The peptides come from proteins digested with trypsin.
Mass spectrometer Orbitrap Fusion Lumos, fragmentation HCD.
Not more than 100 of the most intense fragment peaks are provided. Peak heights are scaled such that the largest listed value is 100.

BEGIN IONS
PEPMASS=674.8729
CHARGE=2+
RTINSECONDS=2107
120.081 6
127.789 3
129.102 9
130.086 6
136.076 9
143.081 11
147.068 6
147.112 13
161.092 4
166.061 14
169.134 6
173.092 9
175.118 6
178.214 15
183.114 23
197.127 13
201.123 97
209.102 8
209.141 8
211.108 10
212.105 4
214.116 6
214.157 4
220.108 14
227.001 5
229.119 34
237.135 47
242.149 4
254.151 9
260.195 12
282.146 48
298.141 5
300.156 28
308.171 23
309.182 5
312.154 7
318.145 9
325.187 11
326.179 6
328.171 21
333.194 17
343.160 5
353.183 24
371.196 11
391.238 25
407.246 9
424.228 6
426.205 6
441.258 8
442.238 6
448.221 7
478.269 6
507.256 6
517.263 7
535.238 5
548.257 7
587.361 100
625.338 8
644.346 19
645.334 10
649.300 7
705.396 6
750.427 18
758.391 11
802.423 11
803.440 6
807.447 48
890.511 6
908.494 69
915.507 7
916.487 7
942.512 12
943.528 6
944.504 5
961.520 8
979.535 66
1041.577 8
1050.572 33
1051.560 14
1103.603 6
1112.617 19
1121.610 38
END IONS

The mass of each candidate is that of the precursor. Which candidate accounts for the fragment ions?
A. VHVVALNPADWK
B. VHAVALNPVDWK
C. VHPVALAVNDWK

B

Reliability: 99%
Explained peaks: {"y1-H2O": 129.102, "y1-NH3": 130.086, "y1": 147.112, "a2": 209.141, "b2": 237.135, "b3": 308.171, "y2": 333.194, "b4": 407.246, "y3": 448.221, "b5": 478.269, "y11^2": 625.338, "y5": 644.346, "b7": 705.396, "y6": 758.391, "y8": 942.512, "y9": 1041.577, "y10": 1112.617}
Apparently also in the isolation window: EVAAATGYPVMLK [z=2] - b2 229.119, y2 260.195, b3 300.156, b4 371.196, y3 391.238, y5 587.361, y6 750.427, y7 807.447, y8 908.494, y9 979.535, y10 1050.572, y11 1121.610